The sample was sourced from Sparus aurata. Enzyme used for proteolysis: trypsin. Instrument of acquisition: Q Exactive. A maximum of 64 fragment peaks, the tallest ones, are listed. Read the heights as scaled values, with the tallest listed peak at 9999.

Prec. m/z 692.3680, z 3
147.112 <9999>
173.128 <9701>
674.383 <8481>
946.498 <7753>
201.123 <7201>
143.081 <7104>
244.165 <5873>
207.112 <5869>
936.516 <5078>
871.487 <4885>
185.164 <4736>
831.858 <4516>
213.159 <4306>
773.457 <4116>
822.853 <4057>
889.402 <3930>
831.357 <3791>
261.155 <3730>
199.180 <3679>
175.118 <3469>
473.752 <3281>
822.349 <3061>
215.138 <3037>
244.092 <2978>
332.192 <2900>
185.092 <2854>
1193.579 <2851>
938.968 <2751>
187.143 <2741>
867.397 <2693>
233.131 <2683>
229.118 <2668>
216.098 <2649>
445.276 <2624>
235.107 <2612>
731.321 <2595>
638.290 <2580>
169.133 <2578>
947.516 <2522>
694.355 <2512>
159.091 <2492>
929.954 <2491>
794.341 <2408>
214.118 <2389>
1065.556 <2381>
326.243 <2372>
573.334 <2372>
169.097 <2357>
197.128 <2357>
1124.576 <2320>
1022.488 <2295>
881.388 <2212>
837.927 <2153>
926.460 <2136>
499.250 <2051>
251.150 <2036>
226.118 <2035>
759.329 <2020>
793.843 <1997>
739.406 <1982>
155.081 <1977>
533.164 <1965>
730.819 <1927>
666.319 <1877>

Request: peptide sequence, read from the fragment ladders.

The precursor ion at m/z 692.3680 carries charge 3+, so its neutral mass is 2074.082 Da.

y series | from C-terminus | start H2O + H+ (19.018):
y1 147.112: +128.094 = K
y2 261.155: +114.043 = N
y3 332.192: +71.037 = A
y4 445.276: +113.084 = L/I
y5 573.334: +128.058 = Q
y6 674.383: +101.049 = T
y7 773.457: +99.074 = V
y8 936.516: +163.059 = Y
y9 1065.556: +129.040 = E
Gap between the last y ion and the whole peptide (MH+): 1009.53 = residues not identified by this step

Series: b; read from: N-terminus; start: a proton (1.007):
b2 143.081: +142.074 = possibly A + A
b3 214.118: +71.037 = A

Between the cleavages of b 214.118 and y 1065.556, by the precursor mass: 796.42 = residues not identified by this step

The steps fix <142.074>A<796.42>EYVTQLANK, where a mass stands for residues that they leave open. I and L are not distinguished.

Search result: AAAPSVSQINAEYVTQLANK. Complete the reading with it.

- AA: calculated 142.074, observed 142.074
- PSVSQINA: calculated 796.408, observed 796.42
Peptide mass: 2074.069 Da (calculated).

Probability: 90%
Fragment assignments: 147.112 y1 | 261.155 y2 | 332.192 y3 | 445.276 y4 | 573.334 y5 | 674.383 y6 | 773.457 y7 | 936.516 y8 | 1065.556 y9 | 143.081 b2 | 214.118 b3 | 694.355 b8-H2O | 499.250 internal-PSVSQ